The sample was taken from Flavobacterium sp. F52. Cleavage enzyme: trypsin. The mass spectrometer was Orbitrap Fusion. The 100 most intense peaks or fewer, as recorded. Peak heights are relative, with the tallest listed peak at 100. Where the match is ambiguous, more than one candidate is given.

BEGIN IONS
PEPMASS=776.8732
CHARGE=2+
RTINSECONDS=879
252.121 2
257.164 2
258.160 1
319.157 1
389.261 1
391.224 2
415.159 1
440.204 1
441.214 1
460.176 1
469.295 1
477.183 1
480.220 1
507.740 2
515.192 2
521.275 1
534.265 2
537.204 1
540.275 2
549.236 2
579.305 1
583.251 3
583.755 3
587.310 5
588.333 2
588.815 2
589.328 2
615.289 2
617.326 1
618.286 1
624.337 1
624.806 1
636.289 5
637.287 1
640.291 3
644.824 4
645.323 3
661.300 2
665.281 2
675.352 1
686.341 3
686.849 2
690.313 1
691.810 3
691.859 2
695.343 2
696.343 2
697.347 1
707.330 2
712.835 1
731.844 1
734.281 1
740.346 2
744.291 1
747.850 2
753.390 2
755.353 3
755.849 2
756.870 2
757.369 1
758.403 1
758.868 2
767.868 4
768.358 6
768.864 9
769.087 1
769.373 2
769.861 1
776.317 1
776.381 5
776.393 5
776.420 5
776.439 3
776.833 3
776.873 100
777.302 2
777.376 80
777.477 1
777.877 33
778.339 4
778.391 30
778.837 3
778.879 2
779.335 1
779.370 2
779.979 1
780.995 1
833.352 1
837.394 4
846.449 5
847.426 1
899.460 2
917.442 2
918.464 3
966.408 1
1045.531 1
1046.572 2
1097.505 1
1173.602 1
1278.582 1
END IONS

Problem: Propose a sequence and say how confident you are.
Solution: YTDQKAEEEALQK 99%

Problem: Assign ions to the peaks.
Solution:
588.333  y5
917.442  y8
1045.531  y9
1173.602  y10
587.310  y10++
644.824  y11++
695.343  y12++
636.289  b5
707.330  b6
583.251  b10++
1278.582  b11
899.460  y8-H2O
686.341  y12-H2O++
618.286  b5-H2O
690.313  b6-NH3
767.868  precursor-H2O++
768.358  precursor-NH3++
776.873  precursor++
583.755  b10++ isotope
637.287  b5 isotope
645.323  y11++ isotope
686.849  y12-H2O++ isotope
768.864  precursor-NH3++ isotope
777.376  precursor++ isotope
777.877  precursor++ 2nd isotope

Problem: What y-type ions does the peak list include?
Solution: y5, y8, y9, y10, y11 and y12.

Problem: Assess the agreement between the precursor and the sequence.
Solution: m/z (calc) = 776.8781; error = -6.3 ppm.